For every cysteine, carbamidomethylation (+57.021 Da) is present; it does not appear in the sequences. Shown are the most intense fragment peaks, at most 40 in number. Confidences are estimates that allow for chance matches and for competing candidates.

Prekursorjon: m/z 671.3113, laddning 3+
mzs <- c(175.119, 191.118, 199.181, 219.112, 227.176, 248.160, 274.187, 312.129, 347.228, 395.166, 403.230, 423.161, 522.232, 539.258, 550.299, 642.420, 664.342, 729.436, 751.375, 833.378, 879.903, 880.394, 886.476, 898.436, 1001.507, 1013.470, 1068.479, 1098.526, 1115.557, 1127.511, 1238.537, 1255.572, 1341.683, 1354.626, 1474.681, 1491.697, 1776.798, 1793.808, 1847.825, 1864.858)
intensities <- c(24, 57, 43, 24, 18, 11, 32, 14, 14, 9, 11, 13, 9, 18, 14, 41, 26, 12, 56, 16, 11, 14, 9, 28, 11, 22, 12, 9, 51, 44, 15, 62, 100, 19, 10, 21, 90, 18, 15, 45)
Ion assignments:
y1 +R	175.119
y2 +V	274.187
y3 +E	403.230
y4 +F	550.299
y5 +N	664.342
y6 +S	751.375
y7 +F	898.436
y8 +S[+27.9949]	1013.470
y9 +N	1127.511
y10 +Q	1255.572
y11 +V	1354.626
y12 +H	1491.697
y14^2 +SS	833.378
y15 +Q	1793.808
y16 +A	1864.858
b2 +FA	219.112
y10-NH3	1238.537
y12-NH3	1474.681
y15-NH3	1776.798
y16-NH3	1847.825
a2	191.118
int(SSH)	312.129
Potential peptides: {"FAQSSHVQNS[+27.9949]FSNFEVR": 0.90}
Modifications: formylation on S10 | Calculated monoisotopic mass: 2010.9184 Da | Mass error: -3.1 ppm | Explained intensity: 62% | Backbone bonds with an ion: 15 of 16 | Protein's organism: Sordaria macrospora | Observed mass: 2010.912 Da

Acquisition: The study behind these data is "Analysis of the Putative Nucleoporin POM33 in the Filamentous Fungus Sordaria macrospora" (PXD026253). The sample was prepared from Sordaria macrospora. Cleaved with trypsin. Mass spectrometer: Q Exactive HF. Processing: isotope clusters collapsed and converted to charge 1; other peaks left as measured.